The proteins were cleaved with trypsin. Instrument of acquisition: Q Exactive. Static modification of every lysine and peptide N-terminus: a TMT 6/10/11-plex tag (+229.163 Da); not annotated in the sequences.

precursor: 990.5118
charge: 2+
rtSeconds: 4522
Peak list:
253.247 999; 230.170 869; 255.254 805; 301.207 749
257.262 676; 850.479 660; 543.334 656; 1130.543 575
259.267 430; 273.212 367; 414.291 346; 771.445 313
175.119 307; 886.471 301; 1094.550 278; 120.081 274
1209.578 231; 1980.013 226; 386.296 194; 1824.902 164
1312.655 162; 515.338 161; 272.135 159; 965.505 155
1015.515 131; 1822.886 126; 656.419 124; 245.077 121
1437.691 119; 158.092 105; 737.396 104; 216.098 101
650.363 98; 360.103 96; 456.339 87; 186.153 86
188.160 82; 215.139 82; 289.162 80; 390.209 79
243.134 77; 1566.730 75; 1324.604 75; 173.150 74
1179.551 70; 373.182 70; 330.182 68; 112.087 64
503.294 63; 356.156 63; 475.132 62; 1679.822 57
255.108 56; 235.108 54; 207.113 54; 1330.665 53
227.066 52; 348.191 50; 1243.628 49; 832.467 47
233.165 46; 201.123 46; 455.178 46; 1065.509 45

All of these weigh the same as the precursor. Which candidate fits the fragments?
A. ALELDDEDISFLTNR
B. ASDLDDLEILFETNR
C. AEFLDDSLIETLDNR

The answer is A. The number of matched b and y ions is 24 for A, 5 for B and 4 for C.

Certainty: high
Ions assigned: 175.119 y1 +R | 289.162 y2 +N | 390.209 y3 +T | 503.294 y4 +L | 650.363 y5 +F | 737.396 y6 +S | 850.479 y7 +I | 965.505 y8 +D | 1094.550 y9 +E | 1209.578 y10 +D | 1324.604 y11 +D | 1437.691 y12 +L | 1566.730 y13 +E | 1679.822 y14 +L | 301.207 b1 +A | 414.291 b2 +L | 543.334 b3 +E | 656.419 b4 +L | 771.445 b5 +D | 886.471 b6 +D | 1015.515 b7 +E | 1130.543 b8 +D | 1243.628 b9 +I | 1330.665 b10 +S | 158.092 y1-NH3 | 272.135 y2-NH3 | 373.182 y3-NH3 | 832.467 y7-H2O | 1312.655 b10-H2O | 273.212 a1 | 386.296 a2 | 515.338 a3 | 1980.013 precursor | 201.123 internal IS | 207.113 internal SF-CO | 215.139 internal LT | 216.098 internal TN | 227.066 internal DE-H2O | 235.108 internal SF | 243.134 internal LE | 245.077 internal DE | 330.182 internal ISF-H2O | 348.191 internal ISF | 360.103 internal DDE | 475.132 internal DDED | 112.087 immonium R-NH3 | 120.081 immonium F | 230.170 whole tag